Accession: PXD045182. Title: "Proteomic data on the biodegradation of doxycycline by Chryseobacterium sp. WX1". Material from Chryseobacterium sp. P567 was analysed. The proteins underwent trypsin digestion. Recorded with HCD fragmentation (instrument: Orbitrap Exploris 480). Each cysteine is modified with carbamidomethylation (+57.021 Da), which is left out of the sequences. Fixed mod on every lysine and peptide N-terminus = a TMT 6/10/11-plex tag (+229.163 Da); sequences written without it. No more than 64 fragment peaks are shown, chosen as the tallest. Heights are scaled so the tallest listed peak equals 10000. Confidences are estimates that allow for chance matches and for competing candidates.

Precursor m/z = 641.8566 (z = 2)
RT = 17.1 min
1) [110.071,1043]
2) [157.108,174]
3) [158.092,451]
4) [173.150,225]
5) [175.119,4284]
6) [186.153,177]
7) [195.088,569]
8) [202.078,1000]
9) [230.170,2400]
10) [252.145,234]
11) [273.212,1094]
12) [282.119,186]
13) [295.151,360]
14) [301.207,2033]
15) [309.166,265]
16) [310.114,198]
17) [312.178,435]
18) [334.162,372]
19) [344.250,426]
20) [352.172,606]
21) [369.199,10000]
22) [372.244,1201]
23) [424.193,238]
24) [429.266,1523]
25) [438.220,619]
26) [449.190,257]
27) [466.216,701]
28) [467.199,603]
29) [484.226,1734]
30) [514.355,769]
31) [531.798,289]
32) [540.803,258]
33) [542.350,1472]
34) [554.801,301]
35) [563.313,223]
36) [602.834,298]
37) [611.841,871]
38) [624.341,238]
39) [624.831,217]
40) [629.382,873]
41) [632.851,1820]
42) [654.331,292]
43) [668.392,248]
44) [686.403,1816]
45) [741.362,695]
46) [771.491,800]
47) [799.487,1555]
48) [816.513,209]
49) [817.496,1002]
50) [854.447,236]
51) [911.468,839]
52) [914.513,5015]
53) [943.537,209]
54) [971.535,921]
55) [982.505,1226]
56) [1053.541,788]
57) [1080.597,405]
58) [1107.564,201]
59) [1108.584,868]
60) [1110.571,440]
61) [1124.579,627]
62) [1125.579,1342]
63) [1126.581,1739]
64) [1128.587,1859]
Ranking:
1) AAGISGLN(deam)GHR (prob. 99%)
Mods: deamidation on N8
Chemical formula: C51[13C]4H92N17[15N]O17
Bond coverage: 10 of 10
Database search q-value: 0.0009
Precursor neutral mass: 1281.699 Da
Residues whose order the peaks leave open: none
Fragment ions: [(369.199, "y(3)"), (914.513, "b(8)"), (175.119, "y(1)"), (230.170, "whole tag"), (301.207, "b(1)"), (632.851, "precursor-H2O(2+)"), (686.403, "b(6)"), (484.226, "y(4)"), (799.487, "b(7)"), (429.266, "b(3)"), (542.350, "b(4)"), (982.505, "y(10)"), (372.244, "b(2)"), (273.212, "a(1)"), (110.071, "immonium H"), (971.535, "b(9)"), (629.382, "b(5)"), (1108.584, "b(10)"), (911.468, "y(9)"), (771.491, "a(7)"), (514.355, "a(4)"), (466.216, "y(4)-H2O"), (741.362, "y(7)"), (352.172, "y(3)-NH3"), (467.199, "y(4)-NH3"), (195.088, "internal GH"), (158.092, "y(1)-NH3"), (312.178, "y(2)"), (344.250, "a(2)"), (1080.597, "a(10)"), (295.151, "y(2)-NH3"), (554.801, "b(10)(2+)"), (654.331, "y(6)"), (668.392, "b(6)-H2O"), (854.447, "y(8)"), (943.537, "a(9)"), (310.114, "internal N(deam)GH"), (157.108, "y(1)-H2O")]